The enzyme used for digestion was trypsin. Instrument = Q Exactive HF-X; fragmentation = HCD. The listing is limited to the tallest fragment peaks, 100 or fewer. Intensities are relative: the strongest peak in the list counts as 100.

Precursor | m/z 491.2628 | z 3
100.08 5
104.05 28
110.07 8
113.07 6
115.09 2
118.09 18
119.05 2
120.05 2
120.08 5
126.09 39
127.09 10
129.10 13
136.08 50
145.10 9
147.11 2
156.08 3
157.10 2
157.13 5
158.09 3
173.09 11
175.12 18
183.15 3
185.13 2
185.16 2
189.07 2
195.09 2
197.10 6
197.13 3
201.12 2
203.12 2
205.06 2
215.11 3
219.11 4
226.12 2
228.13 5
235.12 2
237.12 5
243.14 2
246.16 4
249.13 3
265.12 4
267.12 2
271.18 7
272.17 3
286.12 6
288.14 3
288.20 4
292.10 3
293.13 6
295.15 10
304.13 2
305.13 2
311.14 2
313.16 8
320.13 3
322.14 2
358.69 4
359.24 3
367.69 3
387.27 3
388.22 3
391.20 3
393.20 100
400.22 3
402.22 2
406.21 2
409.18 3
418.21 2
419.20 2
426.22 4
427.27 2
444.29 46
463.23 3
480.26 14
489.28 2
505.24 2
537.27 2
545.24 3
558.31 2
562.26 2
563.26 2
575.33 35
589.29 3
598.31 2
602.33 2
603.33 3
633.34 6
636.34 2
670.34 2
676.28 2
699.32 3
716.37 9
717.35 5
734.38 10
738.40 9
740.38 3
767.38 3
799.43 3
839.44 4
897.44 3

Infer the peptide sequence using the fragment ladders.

The neutral mass is 1470.767 Da for the 3+ precursor at m/z 491.2628.

y fragments, read from the C-terminus, starting with one water and one proton (19.018):
y1 175.12: +156.10 = R
y2 288.20: +113.08 = L/I
y3 387.27: +99.07 = V
y4 444.29: +57.02 = G
y5 575.33: +131.04 = M
y6 738.40: +163.07 = Y
y7 839.44: +101.04 = T
Delta mass, final y ion to intact peptide (MH+): 632.33 = an unresolved gap

b ions in order from the N-terminus, measured from a proton (1.007):
b2 243.14: +242.13 = a mass that would fit E + L/I, or K + N
b3 406.21: +163.07 = Y
b4 463.23: +57.02 = G
b ion 633.34: +170.11 = a mass that would fit A + V, or G + L/I
b ion 734.38: +101.04 = T
b ion 897.44: +163.06 = Y

Combined: [gap 242.13]YG[gap 170.11]TYMGVLR. These steps give only the mass of each gap. Mass does not tell L from I, so L stands for either.

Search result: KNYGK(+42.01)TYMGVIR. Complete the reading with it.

Gap 242.13 -> KN (242.138)
Gap 170.11 -> K(+42.01) (170.106)
Its calculated mass is 1470.765 Da, and the precursor gives 1470.767.

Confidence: 0.99
Fragment ions: immonium M 104.05; b2-H2O²⁺ 113.07; immonium K(ac)-NH3 126.09; immonium Y 136.08; y1-NH3 158.09; y1 175.12; b2-NH3 226.12; b2 243.14; y2-NH3 271.18; int(MGV) 288.14; y2 288.20; b6-H2O²⁺ 358.69; b6²⁺ 367.69; y3 387.27; int(YGK(+42.01)) 391.20; b3 406.21; y4-NH3 427.27; y4 444.29; b4 463.23; int(NYGK(+42.01)) 505.24; y5-NH3 558.31; y5 575.33; b5 633.34; b6-H2O 716.37; b6-NH3 717.35; b6 734.38; y6 738.40; y7 839.44; b7 897.44